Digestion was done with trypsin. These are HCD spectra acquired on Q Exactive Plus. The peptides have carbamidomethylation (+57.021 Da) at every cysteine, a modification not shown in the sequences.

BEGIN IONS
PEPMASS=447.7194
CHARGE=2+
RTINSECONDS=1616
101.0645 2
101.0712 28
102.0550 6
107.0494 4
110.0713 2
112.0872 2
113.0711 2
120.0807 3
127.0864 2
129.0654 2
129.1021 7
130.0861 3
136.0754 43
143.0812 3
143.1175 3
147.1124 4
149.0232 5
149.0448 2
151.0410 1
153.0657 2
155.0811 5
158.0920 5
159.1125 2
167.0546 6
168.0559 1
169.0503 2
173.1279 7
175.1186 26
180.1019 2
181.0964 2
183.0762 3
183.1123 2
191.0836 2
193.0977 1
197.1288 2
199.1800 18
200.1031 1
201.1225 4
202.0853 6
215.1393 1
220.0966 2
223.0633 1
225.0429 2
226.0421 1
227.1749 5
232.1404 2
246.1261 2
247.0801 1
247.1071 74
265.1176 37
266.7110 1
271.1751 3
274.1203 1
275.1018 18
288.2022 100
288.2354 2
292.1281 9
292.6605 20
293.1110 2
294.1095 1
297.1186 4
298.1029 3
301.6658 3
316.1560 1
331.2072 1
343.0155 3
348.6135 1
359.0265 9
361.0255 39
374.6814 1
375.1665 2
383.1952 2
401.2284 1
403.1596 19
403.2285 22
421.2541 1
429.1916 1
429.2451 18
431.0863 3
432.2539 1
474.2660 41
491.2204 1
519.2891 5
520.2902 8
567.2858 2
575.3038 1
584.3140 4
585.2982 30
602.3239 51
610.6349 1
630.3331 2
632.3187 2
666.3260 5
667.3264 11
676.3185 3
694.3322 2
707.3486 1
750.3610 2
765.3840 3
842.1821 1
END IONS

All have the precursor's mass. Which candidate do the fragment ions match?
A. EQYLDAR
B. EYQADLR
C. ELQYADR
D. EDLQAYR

Final answer: B, EYQADLR.

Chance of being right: 0.99
Labelled peaks: y2 288.2022 | y5 602.3239 | imm Y 136.0754 | y4 474.2660 | a2 265.1176 | y5-NH3 585.2982 | imm Q 101.0712 | y1 175.1186 | y3 403.2285 | y5-H2O++ 292.6605 | b3-H2O 403.1596 | b2-H2O 275.1018 | int(YQ) 292.1281 | a1 102.0550 | y1-NH3 158.0920 | y5-H2O 584.3140 | y6 765.3840 | y2-NH3 271.1751 | y5++ 301.6658 | b2 293.1110 | imm R-NH3 112.0872 | y6++ 383.1952 | y6-NH3++ 374.6814 | int(QA) 200.1031
Looks chimeric with: LIM[Oxidation]STVGR (2+), giving b2 227.1749 | y2 232.1404 | y3 331.2072 | y4 432.2539 | y5 519.2891 | y6 666.3260